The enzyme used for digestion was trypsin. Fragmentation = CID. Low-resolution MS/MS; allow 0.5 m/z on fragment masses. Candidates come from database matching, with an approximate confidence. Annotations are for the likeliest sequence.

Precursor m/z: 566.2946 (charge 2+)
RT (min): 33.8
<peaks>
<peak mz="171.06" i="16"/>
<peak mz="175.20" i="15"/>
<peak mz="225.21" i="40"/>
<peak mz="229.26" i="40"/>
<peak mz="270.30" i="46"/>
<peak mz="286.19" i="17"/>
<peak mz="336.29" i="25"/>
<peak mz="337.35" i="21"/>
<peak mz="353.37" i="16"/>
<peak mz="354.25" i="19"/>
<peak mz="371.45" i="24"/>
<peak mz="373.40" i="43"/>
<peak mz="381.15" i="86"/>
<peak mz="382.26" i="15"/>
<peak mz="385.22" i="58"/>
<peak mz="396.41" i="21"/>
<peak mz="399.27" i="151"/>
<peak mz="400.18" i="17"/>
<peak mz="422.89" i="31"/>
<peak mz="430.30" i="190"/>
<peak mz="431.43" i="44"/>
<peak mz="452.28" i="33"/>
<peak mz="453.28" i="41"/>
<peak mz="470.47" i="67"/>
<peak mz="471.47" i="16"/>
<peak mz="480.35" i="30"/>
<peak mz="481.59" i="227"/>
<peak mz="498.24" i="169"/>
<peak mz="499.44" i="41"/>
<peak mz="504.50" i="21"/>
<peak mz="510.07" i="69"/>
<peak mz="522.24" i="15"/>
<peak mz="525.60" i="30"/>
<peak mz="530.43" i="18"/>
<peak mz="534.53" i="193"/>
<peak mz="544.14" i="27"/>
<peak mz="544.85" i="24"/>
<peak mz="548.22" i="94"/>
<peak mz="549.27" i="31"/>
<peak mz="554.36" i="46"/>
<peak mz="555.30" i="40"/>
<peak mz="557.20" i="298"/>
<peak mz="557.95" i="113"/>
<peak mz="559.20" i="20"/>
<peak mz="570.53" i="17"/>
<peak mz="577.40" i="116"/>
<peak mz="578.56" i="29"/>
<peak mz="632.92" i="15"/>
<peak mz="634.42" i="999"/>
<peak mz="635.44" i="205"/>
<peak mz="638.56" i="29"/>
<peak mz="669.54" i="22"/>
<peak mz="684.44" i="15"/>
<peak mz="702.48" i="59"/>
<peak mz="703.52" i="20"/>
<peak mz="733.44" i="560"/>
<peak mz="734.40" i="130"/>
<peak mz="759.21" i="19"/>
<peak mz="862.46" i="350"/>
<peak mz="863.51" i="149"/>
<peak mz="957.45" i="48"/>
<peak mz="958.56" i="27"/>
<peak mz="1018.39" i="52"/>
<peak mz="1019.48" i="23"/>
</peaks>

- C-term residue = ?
  Arginine (R)

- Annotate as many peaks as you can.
  175.20 (y1 +R) | 373.40 (y3 +PT) | 430.30 (y4 +G) | 577.40 (y5 +M(+15.99)) | 634.42 (y6 +G) | 733.44 (y7 +V) | 862.46 (y8 +E) | 481.59 (y9^2+ +V) | 270.30 (b3 +IGV) | 399.27 (b4 +E) | 498.24 (b5 +V) | 702.48 (b7 +GM(+15.99)) | 957.45 (b10 +GPT) | 381.15 (b4-H2O) | 480.35 (b5-H2O) | 557.20 (precursor-H2O^2+) | 382.26 (b4-H2O isotope) | 400.18 (b4 isotope) | 431.43 (y4 isotope) | 499.44 (b5 isotope) | 578.56 (y5 isotope) | 635.44 (y6 isotope) | 703.52 (b7 isotope) | 734.40 (y7 isotope) | 863.51 (y8 isotope) | 958.56 (b10 isotope)

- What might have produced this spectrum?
  IGVEVGM(+15.99)GPTR
Confidence: 0.99
Close rivals: none in contention

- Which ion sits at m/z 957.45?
  m/z 957.45 is due to b10, that is, the first 10 residues (IGVEVGMGPT), charge 1+.

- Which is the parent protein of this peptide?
  Pyruvate:ferredoxin oxidoreductase (SAMN02745229_01393, A0A1M5XY24, Butyrivibrio fibrisolvens), residues 544 to 554.

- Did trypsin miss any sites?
  No.

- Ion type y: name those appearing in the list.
  y1, y3, y4, y5, y6, y7, y8 and y9.